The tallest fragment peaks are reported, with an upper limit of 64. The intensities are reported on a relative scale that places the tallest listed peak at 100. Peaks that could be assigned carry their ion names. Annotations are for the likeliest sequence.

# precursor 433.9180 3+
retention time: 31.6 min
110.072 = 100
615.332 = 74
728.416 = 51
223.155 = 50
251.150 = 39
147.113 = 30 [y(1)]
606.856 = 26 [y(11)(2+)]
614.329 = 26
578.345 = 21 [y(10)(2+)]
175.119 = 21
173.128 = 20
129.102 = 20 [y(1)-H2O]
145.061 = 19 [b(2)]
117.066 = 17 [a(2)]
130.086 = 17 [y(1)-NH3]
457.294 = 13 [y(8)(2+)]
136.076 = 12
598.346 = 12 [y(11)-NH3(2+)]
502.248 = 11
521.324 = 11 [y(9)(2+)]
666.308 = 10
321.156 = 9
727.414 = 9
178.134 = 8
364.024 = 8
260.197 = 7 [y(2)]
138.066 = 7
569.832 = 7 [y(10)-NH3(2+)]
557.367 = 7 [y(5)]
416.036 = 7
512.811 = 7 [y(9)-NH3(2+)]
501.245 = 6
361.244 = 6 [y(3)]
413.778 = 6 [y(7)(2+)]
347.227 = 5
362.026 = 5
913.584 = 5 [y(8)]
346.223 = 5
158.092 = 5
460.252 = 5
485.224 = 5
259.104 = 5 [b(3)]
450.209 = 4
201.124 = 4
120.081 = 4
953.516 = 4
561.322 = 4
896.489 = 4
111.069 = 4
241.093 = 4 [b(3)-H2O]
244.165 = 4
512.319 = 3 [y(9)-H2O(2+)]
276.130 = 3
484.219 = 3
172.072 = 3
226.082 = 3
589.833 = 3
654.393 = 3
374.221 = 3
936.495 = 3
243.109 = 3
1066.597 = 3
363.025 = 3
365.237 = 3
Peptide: SGNQSLRPVTIK, 99%
Calculated monoisotopic mass: 1298.7306 Da; Share of listed intensity explained: 30%; Cleavages seen: 9 of 11; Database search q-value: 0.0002; From protein: Single-stranded DNA-binding replication protein A (RPA), medium (30 kD) subunit (A0A0F7SN40); Organism: Phaffia rhodozyma; Measured neutral mass: 1298.732 Da; Stretches of unproven order: L6-R7, P8-V9

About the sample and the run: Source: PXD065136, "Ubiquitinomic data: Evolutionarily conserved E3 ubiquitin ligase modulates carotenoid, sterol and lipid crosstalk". The analysed material came from Phaffia rhodozyma. Recorded for this sample: strain: CBS 6938; genotype: wild type; material: cells; time: 12 h culture; extract: K-ε-GG ubiquitin remnant peptide enrichment. The digestion used trypsin. Instrument used: Q Exactive HF-X. Fragmentation used: HCD.